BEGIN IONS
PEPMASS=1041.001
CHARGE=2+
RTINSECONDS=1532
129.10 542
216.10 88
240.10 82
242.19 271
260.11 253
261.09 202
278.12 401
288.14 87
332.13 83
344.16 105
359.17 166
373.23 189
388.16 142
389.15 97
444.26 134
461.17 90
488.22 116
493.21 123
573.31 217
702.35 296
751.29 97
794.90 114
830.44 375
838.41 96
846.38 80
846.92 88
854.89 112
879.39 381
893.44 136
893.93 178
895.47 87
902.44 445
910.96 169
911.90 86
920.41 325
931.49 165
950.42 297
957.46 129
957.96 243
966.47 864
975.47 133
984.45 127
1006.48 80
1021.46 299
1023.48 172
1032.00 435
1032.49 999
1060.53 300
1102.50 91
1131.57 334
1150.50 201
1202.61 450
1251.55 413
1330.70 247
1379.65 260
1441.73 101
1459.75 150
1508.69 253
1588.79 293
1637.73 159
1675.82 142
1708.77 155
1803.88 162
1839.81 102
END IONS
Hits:
1) LKMAEEKTEAAKEESQQM 99%
Mods: none; Calculated monoisotopic mass: 2079.9817 Da; Matched intensity: 86%; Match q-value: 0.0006; Protein: Eukaryotic translation initiation factor 3 subunit A (EIF3A, Q14152); Protein's organism: Homo sapiens; Neutral mass: 2079.987 Da; Residues the ladder does not order: none
Fragment ions: 216.10 = internal-SQ, 242.19 = b2, 260.11 = y2-H2O, 261.09 = y2-NH3, 278.12 = y2, 332.13 = internal-MAE, 344.16 = internal-SQQ, 373.23 = b3, 388.16 = y3-H2O, 389.15 = y3-NH3, 444.26 = b4, 461.17 = internal-MAEE, 493.21 = y4, 573.31 = b5, 702.35 = b6, 751.29 = y6, 794.90 = b14++, 830.44 = b7, 838.41 = b15++, 854.89 = y15++, 879.39 = y7, 893.44 = b16-H2O++, 893.93 = b16-NH3++, 902.44 = b16++, 920.41 = y16++, 931.49 = b8, 950.42 = y8, 957.46 = b17-H2O++, 957.96 = b17-NH3++, 966.47 = b17++, 984.45 = y17++, 1021.46 = y9, 1032.00 = precursor-H2O++, 1032.49 = precursor-NH3++, 1060.53 = b9, 1131.57 = b10, 1150.50 = y10, 1202.61 = b11, 1251.55 = y11, 1330.70 = b12, 1379.65 = y12, 1441.73 = b13-H2O, 1459.75 = b13, 1508.69 = y13, 1588.79 = b14, 1637.73 = y14, 1675.82 = b15, 1708.77 = y15, 1803.88 = b16, 1839.81 = y16

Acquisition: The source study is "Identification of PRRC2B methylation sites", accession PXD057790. Material from Homo sapiens was analysed. The sample: strain: HEK 293T; extract: chymotrypsin digest. Enzyme used for proteolysis: chymotrypsin. Peptides were fragmented with HCD and the spectra were recorded on Q Exactive.